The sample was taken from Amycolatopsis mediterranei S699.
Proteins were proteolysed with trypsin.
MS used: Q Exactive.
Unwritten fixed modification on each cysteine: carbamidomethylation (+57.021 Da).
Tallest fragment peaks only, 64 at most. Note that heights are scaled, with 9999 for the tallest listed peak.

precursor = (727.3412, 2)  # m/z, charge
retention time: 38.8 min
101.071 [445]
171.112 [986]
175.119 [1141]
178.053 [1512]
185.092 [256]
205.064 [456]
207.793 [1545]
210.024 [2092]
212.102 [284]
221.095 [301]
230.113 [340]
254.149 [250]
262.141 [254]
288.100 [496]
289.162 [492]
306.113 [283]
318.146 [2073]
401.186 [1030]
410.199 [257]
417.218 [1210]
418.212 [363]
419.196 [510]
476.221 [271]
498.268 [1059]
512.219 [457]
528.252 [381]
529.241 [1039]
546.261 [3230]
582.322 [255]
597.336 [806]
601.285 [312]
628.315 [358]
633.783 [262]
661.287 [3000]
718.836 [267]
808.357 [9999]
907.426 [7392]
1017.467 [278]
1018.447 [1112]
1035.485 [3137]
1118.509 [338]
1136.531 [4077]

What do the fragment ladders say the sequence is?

The 2+ precursor ion, m/z 727.3412, has neutral mass 1452.668 Da.

Series: y; read from: C-terminus; start: water plus a proton (19.018):
y1 175.119: +156.101 = R
y2 289.162: +114.043 = N
y3 417.218: +128.056 = Q
y4 546.261: +129.043 = E
y5 661.287: +115.026 = D
y6 808.357: +147.070 = F
y7 907.426: +99.069 = V
y8 1035.485: +128.059 = Q
y9 1136.531: +101.046 = T
Beyond the last y ion, up to the whole peptide (MH+): 317.14 = a gap, not read here

The b ions, taken from the N-terminus, build up from a proton (1.007):
b2 171.112: +170.105 = a gap that could be A + V, or G + L/I
b3 318.146: +147.034 = M(+15.99)
b4 419.196: +101.050 = T

Combined: {170.105}M[+15.9949]TQVFDEQNR. These steps give only the mass of each gap.

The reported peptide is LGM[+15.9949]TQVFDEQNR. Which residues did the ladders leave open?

170.105 Da is LG, whose residues add up to 170.106.
Calculated mass 1452.667 Da; observed 1452.668 Da.

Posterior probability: 0.99
Identified fragments: 175.119 y1, 289.162 y2, 417.218 y3, 546.261 y4, 661.287 y5, 808.357 y6, 907.426 y7, 1035.485 y8, 1136.531 y9, 171.112 b2, 318.146 b3, 419.196 b4, 528.252 y4-H2O, 1017.467 y8-H2O, 1018.447 y8-NH3, 1118.509 y9-H2O, 254.149 b3-CH4SO, 401.186 b4-H2O, 529.241 b5-H2O, 582.322 b6-CH4SO, 628.315 b6-H2O, 205.064 int GM[+15.9949], 212.102 int TQ-H2O, 230.113 int TQ, 288.100 int GM[+15.9949]T-H2O, 306.113 int GM[+15.9949]T, 101.071 immonium Q